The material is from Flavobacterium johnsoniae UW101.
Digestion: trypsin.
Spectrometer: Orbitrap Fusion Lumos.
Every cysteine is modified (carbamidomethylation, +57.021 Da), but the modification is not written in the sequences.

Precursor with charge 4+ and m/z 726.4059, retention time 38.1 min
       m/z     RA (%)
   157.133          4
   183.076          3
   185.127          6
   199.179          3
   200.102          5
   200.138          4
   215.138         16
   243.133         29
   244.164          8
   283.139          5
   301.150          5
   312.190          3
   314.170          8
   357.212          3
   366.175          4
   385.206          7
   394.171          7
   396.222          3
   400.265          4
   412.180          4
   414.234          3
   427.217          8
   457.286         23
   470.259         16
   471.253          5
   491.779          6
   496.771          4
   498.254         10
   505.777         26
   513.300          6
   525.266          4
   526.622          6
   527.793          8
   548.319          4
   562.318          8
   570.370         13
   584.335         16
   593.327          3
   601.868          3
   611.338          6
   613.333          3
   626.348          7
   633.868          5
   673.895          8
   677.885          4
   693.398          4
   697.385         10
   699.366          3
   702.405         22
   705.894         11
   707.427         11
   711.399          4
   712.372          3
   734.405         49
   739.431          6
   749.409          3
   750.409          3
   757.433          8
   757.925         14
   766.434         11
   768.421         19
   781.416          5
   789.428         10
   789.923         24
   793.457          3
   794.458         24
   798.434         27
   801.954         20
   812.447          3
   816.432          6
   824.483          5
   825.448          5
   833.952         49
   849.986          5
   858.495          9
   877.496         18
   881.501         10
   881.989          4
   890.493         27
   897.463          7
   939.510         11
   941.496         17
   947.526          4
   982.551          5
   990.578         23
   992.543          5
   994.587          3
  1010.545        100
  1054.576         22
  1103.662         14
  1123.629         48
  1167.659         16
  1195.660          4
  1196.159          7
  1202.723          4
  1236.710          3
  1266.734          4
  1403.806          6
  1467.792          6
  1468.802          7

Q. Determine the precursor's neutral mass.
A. The calculation (m/z − 1.00728) × 4 returns 2901.594 Da.

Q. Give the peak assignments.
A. 1010.545 b10; 833.952 y16^2+; 734.405 y14^2+; 1123.629 b11; 243.133 b2; 798.434 y15^2+; 890.493 y17^2+; 505.777 b10^2+; 789.923 y15-NH3^2+; 794.458 y7; 457.286 y4; 990.578 y9-CH4SO; 702.405 y14-CH4SO^2+; 1054.576 y9; 801.954 y16-CH4SO^2+; 877.496 y8-CH4SO; 941.496 y8; 470.259 b9^2+; 215.138 a2; 584.335 y10^2+; 1167.659 y10; 1103.662 y10-CH4SO; 570.370 y5; 766.434 y15-CH4SO^2+; 939.510 b9; 705.894 y13^2+; 707.427 y6; 697.385 y13-NH3^2+; 789.428 y15-H2O^2+; 498.254 int PTIDA; 858.495 y17-CH4SO^2+; 244.164 y2; 562.318 b11^2+; 527.793 y9^2+; 314.170 b3; 427.217 int PTID; 673.895 y13-CH4SO^2+; 385.206 b4; 1196.159 y23^2+ 13C; 1468.802 y14 13C; 611.338 int PTIDAI; 1467.792 y14; 513.300 b5; 185.127 int AI; 1403.806 y14-CH4SO; 633.868 y11^2+; 200.102 int AQ; 301.150 int GGSV; 982.551 y19^2+; 824.483 b8; 471.253 y8^2+; 992.543 b10-H2O; 157.133 int AI-CO; 1195.660 y23^2+; 1202.723 y11-CH4SO; 711.399 b7; 496.771 b10-H2O^2+; 200.138 int AK; 1266.734 y11; 400.265 y3; 593.327 b6-NH3; 1236.710 b12; 601.868 y11-CH4SO^2+; 312.190 int PTI; 357.212 a4

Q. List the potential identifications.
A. IEAAKPTIDAILAQGGSVILM[Oxidation]SHLGRPK
Chance of being right: 99%

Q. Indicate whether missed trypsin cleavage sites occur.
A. No missed sites.

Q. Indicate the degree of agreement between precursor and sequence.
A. The deviation from the calculated m/z of 726.4100 is -5.7 ppm.